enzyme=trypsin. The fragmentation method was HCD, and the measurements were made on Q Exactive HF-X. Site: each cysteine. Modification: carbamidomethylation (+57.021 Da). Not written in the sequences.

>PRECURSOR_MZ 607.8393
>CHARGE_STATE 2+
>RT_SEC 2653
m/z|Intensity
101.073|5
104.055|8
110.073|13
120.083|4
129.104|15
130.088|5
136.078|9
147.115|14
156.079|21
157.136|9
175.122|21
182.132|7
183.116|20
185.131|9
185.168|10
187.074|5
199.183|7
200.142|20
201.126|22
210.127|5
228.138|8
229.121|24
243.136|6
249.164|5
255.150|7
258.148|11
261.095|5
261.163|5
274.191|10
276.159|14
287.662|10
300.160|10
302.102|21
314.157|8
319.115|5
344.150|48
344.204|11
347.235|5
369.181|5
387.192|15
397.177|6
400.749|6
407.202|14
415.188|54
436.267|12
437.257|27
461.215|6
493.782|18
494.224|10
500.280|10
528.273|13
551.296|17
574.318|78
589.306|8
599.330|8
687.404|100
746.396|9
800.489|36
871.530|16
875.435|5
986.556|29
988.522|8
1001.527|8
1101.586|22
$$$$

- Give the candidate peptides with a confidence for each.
  LDDAIIHYVR
Est. probability: 0.99
Other contenders: none

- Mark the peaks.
  110.073,imm H
136.078,imm Y
157.136,internal-AI-28
175.122,y1
185.131,internal-AI
187.074,internal-DA
201.126,a2
229.121,b2
274.191,y2
300.160,internal-DAI
302.102,internal-DDA
344.150,b3
344.204,y5^2
387.192,a4
397.177,b4-18
400.749,y6^2
415.188,b4
436.267,y7^2
437.257,y3
493.782,y8^2
500.280,a5
528.273,b5
551.296,y9^2
574.318,y4
599.330,precursor-17^2
687.404,y5
800.489,y6
871.530,y7
986.556,y8
1101.586,y9

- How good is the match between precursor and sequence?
  Taking 607.8300 as the calculated m/z, the error equals +15.2 ppm.